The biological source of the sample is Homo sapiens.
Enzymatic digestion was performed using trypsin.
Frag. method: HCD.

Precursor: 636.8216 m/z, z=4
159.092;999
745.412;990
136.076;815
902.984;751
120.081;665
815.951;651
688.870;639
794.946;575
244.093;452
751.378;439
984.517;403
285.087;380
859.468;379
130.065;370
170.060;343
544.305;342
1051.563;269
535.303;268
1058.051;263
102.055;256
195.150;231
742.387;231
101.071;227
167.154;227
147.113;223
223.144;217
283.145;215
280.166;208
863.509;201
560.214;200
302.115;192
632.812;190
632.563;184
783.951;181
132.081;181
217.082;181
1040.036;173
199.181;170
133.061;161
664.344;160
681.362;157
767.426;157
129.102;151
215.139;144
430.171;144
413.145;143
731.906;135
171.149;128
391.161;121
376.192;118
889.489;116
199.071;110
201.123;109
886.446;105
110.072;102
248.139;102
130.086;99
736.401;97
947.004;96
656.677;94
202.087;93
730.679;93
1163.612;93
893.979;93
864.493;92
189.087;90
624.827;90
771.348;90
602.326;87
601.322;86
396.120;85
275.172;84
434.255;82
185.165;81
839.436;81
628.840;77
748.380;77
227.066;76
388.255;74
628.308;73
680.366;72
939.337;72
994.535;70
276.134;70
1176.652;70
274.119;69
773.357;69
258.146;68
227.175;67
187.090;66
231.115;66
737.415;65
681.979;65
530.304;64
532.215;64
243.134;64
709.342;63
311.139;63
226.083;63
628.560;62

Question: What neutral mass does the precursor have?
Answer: 2543.257 Da [(m/z − 1.00728) × 4].

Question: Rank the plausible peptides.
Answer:
- WDQFYSEVLGRPTTLSETMRK (confidence 99%)

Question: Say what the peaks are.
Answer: 101.07 is imm Q, 102.06 is imm E, 120.08 is imm F, 129.10 is y1-H2O, 130.09 is y1-NH3, 136.08 is imm Y, 147.11 is y1, 159.09 is imm W, 189.09 is int. SE-CO, 199.07 is int. SE-H2O, 201.12 is int. LS, 215.14 is int. TL, 217.08 is int. SE, 244.09 is int. DQ, 248.14 is int. QF-CO, 274.12 is a2, 276.13 is int. QF, 283.15 is int. FY-CO, 302.12 is b2, 311.14 is int. FY, 376.19 is y6 2+, 391.16 is int. DQF, 413.15 is b3-NH3, 430.17 is b3, 434.26 is y3, 530.30 is y14 3+, 535.30 is y4, 560.21 is b4-NH3, 602.33 is y16 3+, 632.56 is prec-NH3 4+, 632.81 is prec-NH3 4+ 13C, 656.68 is y17 3+, 664.34 is y5, 688.87 is y12 2+, 736.40 is y13-H2O 2+, 745.41 is y13 2+, 751.38 is y6, 794.95 is y14 2+, 859.47 is y15 2+, 893.98 is y16-H2O 2+, 902.98 is y16 2+, 984.52 is y17 2+, 1058.05 is y18 2+, 1163.61 is y10